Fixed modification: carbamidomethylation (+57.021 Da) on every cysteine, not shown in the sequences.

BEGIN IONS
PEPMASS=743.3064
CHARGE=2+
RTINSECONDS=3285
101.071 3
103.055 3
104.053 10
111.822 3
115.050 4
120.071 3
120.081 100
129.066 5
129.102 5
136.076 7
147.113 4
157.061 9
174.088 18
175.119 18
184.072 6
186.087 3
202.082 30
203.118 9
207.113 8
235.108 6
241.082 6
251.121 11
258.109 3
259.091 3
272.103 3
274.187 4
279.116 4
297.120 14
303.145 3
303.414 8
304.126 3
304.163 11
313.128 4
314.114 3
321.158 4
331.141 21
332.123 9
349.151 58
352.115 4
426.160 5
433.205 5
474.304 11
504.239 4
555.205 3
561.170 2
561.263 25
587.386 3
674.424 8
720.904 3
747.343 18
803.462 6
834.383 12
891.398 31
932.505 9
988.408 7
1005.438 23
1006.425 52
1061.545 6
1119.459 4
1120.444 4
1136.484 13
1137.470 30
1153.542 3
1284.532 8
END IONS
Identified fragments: 175.12 y1; 304.16 y2; 433.21 y3; 504.24 y4; 561.26 y5; 747.34 y6; 834.38 y7; 891.40 y8; 1006.43 y9; 1137.47 y10; 1284.53 y11; 202.08 b2; 349.15 b3; 988.41 y9-H2O; 1119.46 y10-H2O; 1120.44 y10-NH3; 184.07 b2-H2O; 331.14 b3-H2O; 332.12 b3-NH3; 174.09 a2; 321.16 a3; 101.07 int. GA-CO; 129.07 int. GA; 207.11 int. SF-CO; 235.11 int. SF; 241.08 int. EE-H2O; 251.12 int. FM-CO; 258.11 int. GAE; 259.09 int. EE; 279.12 int. FM; 104.05 imm(M); 120.08 imm(F)
Proposed peptides:
1. NSFMN[Deamidated]GSWGAEER	99%
PTMs: deamidation on N5
Elemental formula: C62H88N18O23S
Mass error: -0.5 ppm
Share of listed intensity explained: 74%
Backbone bonds with an ion: 11 of 12
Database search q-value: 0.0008
Source protein: Galectin-4 (Lgals4, Q8K419)
Order not shown by the fragments: N1-S2

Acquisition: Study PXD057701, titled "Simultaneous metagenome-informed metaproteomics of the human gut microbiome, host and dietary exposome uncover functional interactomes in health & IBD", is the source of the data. The study covers Homo sapiens and Mus musculus. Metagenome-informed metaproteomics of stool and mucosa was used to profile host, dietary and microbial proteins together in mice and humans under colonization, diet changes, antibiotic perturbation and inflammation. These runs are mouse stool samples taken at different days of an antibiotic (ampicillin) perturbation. The proteins had been digested by trypsin. Precursors were fragmented using HCD.